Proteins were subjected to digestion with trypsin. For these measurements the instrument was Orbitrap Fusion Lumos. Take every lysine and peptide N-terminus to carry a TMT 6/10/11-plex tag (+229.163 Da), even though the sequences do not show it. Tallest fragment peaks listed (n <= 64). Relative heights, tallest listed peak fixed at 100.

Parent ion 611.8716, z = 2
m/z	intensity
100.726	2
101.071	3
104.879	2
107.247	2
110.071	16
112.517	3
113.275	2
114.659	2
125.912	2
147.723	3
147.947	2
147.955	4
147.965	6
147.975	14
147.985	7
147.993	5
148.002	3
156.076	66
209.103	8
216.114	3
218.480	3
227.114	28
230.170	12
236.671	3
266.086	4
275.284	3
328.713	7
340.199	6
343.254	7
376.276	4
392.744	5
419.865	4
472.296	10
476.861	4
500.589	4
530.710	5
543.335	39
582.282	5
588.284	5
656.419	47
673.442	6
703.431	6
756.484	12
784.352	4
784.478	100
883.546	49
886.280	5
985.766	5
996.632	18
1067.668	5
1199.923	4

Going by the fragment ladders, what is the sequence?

The precursor ion at m/z 611.8716 carries charge 2+, so its neutral mass is 1221.729 Da.

y series read C-terminus first; origin at water plus a proton (19.018):
y1 156.076: +137.058 = H
y2 227.114: +71.038 = A
y3 340.199: +113.085 = L/I
Between the last y ion and the whole peptide (MH+): 882.54 = a gap that this step does not resolve

Series: b; read from: N-terminus; start: a proton (1.007):
b1 343.254: +342.247 = L/I with the terminal +229.16
b2 472.296: +129.042 = E
b3 543.335: +71.039 = A
b4 656.419: +113.084 = L/I
b5 784.478: +128.059 = Q
b6 883.546: +99.068 = V
b7 996.632: +113.086 = L/I
b8 1067.668: +71.036 = A
Spacing between the final b ion and MH+ minus water: 137.06 = H

It matches LEALQVLAH, which is 1221.728 Da by calculation. The steps do not tell L from I, so the letters chosen there are not shown by the ladders.

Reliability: high
Matched peaks:
156.076: y1
227.114: y2
340.199: y3
343.254: b1
472.296: b2
543.335: b3
656.419: b4
784.478: b5
883.546: b6
996.632: b7
1067.668: b8
209.103: y2-H2O
756.484: a5
101.071: immonium Q
110.071: immonium H
230.170: intact tag